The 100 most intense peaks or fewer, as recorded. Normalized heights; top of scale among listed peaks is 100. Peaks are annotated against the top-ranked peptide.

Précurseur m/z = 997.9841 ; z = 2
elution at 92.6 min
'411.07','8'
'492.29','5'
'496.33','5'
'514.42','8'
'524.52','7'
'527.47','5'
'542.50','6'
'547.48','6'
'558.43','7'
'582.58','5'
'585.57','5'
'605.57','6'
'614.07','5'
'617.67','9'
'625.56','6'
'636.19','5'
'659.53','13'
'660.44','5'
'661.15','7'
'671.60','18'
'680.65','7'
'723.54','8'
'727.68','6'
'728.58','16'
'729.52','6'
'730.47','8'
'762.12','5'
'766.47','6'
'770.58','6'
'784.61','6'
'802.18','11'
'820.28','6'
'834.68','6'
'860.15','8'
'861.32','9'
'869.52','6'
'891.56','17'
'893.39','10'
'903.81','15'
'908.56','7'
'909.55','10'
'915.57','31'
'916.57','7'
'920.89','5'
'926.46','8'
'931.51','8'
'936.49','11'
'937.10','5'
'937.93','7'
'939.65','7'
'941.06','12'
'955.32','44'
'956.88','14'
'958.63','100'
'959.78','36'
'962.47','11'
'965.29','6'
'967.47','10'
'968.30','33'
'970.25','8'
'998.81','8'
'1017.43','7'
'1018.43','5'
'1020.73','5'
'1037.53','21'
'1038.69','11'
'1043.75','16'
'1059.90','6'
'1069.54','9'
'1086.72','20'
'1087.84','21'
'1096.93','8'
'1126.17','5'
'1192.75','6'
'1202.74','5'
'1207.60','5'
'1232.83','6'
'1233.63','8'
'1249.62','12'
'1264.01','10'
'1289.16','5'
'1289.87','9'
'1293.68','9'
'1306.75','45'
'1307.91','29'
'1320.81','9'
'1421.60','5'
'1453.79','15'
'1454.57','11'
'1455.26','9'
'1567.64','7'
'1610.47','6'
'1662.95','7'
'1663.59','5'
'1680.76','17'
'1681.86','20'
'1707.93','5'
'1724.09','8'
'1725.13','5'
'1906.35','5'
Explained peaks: 558.43 is y(4) | 659.53 is y(5) +T | 730.47 is y(6) +A | 861.32 is y(7) +M | 958.63 is y(8) +P | 1086.72 is y(9) +Q | 1249.62 is y(10) +Y | 625.56 is y(10)^2 | 1306.75 is y(11) +G | 1453.79 is y(12) +F | 727.68 is y(12)^2 | 542.50 is b(5) | 909.55 is b(8) +FGY | 1037.53 is b(9) +Q | 1724.09 is b(15) | 1069.54 is y(9)-17 | 1232.83 is y(10)-17 | 1662.95 is y(14)-17 | 524.52 is b(5)-18 | 671.60 is b(6)-18 | 728.58 is b(7)-18 | 891.56 is b(8)-18 | 514.42 is a(5) | 660.44 is y(5) M+1 | 729.52 is b(7)-18 M+1 | 959.78 is y(8) M+1 | 1038.69 is b(9) M+1 | 1307.91 is y(11) M+1 | 1725.13 is b(15) M+1
First choice: EGELLFGYQPMATK(+43.01)DPR
Match confidence: likely, 80%
Could also be: nothing close
Neutral mass: 1993.954 Da

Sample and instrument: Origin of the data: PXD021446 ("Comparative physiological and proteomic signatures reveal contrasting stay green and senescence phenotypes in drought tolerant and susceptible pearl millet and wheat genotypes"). The study covers Triticum aestivum and [Pennisetum] glaucum subsp. monodii. Sample details: extract: total protein, SDS-PAGE pre-fractionated, in-gel tryptic digest. Proteins were cut into peptides with trypsin. Mass spectrometer: LTQ Orbitrap Elite. Fragmentation method: CID. Fragment tolerance: 0.5 m/z.